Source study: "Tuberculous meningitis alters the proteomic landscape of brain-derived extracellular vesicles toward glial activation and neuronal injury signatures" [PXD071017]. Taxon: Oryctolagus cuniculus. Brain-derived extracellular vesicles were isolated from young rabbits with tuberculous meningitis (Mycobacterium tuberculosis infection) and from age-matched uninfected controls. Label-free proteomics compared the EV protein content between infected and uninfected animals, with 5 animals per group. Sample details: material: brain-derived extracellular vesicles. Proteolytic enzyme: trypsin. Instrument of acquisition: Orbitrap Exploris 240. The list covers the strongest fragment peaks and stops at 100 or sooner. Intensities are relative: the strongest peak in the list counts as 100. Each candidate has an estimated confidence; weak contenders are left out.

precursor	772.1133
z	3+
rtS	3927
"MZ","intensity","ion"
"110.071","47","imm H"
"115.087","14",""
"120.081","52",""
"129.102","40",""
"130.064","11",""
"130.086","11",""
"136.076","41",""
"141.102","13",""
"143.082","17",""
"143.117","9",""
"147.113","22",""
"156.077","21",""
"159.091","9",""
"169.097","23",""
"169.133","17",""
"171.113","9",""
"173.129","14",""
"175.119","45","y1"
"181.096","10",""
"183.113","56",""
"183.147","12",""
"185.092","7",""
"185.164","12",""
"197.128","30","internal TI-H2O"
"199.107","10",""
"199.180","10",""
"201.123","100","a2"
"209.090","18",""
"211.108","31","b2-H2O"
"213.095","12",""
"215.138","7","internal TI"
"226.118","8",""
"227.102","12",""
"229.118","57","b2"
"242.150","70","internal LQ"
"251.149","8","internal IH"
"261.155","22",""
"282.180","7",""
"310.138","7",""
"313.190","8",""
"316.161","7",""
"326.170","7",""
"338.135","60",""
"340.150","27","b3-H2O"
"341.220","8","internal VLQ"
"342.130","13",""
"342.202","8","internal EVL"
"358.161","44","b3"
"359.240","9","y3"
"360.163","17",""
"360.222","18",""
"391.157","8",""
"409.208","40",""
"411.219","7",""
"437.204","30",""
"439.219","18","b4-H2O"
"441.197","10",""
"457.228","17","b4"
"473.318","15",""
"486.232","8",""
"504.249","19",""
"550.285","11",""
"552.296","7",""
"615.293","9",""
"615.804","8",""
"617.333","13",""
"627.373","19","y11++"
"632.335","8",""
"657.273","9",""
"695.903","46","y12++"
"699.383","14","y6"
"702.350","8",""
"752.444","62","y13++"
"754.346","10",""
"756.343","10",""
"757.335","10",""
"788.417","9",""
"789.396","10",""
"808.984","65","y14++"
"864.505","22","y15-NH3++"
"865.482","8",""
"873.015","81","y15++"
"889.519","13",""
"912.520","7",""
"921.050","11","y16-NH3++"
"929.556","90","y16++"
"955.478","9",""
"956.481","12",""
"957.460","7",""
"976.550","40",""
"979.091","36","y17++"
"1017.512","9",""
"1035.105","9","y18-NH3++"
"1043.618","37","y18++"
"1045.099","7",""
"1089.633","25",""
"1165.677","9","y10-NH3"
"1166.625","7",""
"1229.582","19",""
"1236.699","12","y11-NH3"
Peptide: EVEVLQIIHATIIRPNEALR (prob. 0.99)
Mods: none; Formula: C103H176N30O30; Monoisotopic mass: 2313.3169 Da; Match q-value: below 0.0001; Protein: Major vault protein (MVP, G1SVM1); Residues: 156-175; Organism: Oryctolagus cuniculus; Observed mass: 2313.318 Da